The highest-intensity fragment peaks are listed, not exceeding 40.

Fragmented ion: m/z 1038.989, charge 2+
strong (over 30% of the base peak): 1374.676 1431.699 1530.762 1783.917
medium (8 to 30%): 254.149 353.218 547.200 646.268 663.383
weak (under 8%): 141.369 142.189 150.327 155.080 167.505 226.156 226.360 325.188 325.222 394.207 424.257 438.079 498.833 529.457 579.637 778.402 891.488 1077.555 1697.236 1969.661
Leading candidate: no peptide assigned
Precursor neutral mass: 2075.963 Da

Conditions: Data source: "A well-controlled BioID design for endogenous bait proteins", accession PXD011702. Source species: Homo sapiens. Sample details: strain: HCT116; material: cells; treatment: doxorubicin and biotin; dose: doxorubicin 1 µM; biotin 50 µM; time: 24 h; medium: McCoy's 5A with dialyzed FBS; extract: streptavidin enrichment of biotinylated proteins. Proteins were subjected to digestion with trypsin. For these measurements the instrument was Q Exactive. The software merged each recognised isotope cluster into one peak at charge 1.